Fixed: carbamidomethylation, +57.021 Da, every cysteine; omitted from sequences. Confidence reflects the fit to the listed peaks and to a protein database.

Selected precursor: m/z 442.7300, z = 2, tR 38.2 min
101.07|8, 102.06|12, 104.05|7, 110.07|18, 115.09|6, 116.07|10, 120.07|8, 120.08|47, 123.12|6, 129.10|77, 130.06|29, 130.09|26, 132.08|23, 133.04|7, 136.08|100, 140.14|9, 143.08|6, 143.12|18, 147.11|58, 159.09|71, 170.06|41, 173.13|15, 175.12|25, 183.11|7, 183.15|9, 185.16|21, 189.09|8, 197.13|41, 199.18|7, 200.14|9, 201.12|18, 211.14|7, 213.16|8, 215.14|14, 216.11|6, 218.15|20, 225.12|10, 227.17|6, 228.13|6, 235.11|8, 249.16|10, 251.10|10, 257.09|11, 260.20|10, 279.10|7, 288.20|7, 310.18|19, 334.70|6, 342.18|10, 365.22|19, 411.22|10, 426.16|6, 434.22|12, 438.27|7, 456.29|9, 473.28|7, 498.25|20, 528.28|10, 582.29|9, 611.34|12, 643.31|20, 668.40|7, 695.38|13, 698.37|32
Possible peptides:
1) WSISTYK: 99%
Modifications: none
Calculated monoisotopic mass: 883.4440 Da
Mass error: +1.7 ppm
Matched intensity: 39%
Backbone bonds with an ion: 6 of 6
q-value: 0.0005
Measured neutral mass: 883.445 Da
Residues the ladder does not order: none
Fragment matches: 136.08 -> immonium Y, 129.10 -> y1-H2O, 159.09 -> immonium W, 147.11 -> y1, 698.37 -> y6, 130.09 -> y1-NH3, 498.25 -> y4, 310.18 -> y2, 434.22 -> precursor-NH3^2, 611.34 -> y5, 411.22 -> y3

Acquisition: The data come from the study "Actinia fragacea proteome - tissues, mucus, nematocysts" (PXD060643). organism=Actinia fragacea. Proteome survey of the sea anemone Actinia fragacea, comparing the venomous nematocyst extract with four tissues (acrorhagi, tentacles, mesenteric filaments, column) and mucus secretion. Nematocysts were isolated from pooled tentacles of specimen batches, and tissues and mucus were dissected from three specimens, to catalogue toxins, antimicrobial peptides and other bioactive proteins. Protease: trypsin. Analysis was carried out on Q Exactive HF.